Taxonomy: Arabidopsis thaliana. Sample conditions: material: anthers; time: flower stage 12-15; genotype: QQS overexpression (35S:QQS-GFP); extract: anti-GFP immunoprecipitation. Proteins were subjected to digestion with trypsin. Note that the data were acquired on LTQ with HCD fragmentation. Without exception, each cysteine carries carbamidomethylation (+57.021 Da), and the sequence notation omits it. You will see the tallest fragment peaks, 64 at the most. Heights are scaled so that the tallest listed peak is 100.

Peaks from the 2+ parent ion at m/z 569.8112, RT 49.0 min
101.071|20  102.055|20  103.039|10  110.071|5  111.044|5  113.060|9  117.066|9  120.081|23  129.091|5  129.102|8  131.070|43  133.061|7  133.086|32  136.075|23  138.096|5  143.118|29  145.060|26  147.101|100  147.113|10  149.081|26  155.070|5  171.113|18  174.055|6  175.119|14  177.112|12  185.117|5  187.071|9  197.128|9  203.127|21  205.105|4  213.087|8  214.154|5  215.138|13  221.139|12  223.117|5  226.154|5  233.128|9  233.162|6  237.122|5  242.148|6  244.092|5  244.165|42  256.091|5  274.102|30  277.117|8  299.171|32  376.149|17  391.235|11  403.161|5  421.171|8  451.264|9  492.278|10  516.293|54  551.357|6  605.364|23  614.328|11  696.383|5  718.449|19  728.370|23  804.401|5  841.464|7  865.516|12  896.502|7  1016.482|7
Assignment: SGEFILTFPK (prob. 99%)
Modified residues: none; Matched intensity: 28%; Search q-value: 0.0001; Observed mass: 1137.608 Da
Fragment assignments:
101.071|20(?)  102.055|20(E immonium)  103.039|10(?)  110.071|5(?)  111.044|5(?)  113.060|9(?)  117.066|9(a2)  120.081|23(F immonium)  129.091|5(?)  129.102|8(y1-H2O)  131.070|43(?)  133.061|7(?)  133.086|32(?)  136.075|23(?)  138.096|5(?)  143.118|29(?)  145.060|26(b2)  147.101|100(?)  147.113|10(y1)  149.081|26(?)  155.070|5(?)  171.113|18(?)  174.055|6(?)  175.119|14(?)  177.112|12(?)  185.117|5(?)  187.071|9(?)  197.128|9(?)  203.127|21(?)  205.105|4(?)  213.087|8(?)  214.154|5(?)  215.138|13(?)  221.139|12(?)  223.117|5(?)  226.154|5(y2-H2O)  233.128|9(?)  233.162|6(?)  237.122|5(?)  242.148|6(?)  244.092|5(?)  244.165|42(y2)  256.091|5(b3-H2O)  274.102|30(b3)  277.117|8(?)  299.171|32(?)  376.149|17(?)  391.235|11(y3)  403.161|5(b4-H2O)  421.171|8(b4)  451.264|9(?)  492.278|10(y4)  516.293|54(?)  551.357|6(?)  605.364|23(y5)  614.328|11(?)  696.383|5(?)  718.449|19(y6)  728.370|23(?)  804.401|5(?)  841.464|7(?)  865.516|12(y7)  896.502|7(?)  1016.482|7(?)